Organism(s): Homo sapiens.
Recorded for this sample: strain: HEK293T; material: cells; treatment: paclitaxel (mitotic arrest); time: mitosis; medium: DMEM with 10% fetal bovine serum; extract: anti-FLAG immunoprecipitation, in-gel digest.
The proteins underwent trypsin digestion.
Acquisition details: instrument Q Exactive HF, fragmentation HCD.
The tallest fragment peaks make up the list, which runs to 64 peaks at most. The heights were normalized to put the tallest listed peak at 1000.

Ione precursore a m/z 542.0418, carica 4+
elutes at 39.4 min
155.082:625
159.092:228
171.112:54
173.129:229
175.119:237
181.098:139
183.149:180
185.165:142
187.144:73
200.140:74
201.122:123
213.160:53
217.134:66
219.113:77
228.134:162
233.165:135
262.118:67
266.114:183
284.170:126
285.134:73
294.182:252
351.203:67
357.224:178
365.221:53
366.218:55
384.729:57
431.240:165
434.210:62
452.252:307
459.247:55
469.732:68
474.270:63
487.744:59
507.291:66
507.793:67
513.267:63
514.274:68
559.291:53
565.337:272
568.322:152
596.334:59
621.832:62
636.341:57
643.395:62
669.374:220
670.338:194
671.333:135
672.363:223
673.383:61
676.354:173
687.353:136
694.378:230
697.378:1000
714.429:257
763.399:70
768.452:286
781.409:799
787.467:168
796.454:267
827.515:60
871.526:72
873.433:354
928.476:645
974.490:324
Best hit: TVRPWGVQGPLTWQQFHK 99%
Elemental formula: C102H149N29O24
Theoretical neutral mass: 2164.1330 Da
Precursor error: +2.3 ppm
Bond coverage: 11 of 17
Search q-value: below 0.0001
Source protein: Mediator of RNA polymerase II transcription subunit 13 (MED13, Q9UHV7)
Protein positions: 1298-1315
Measured neutral mass: 2164.138 Da
Fragment matches: 284.170 y2; 431.240 y3; 559.291 y4; 687.353 y5; 873.433 y6; 974.490 y7; 487.744 y7^2; 763.399 y13^2; 201.122 b2; 357.224 b3; 697.378 b6; 796.454 b7; 596.334 b11^2; 670.338 y5-NH3; 676.354 y11-H2O^2; 173.129 a2; 768.452 a7; 159.092 imm(W)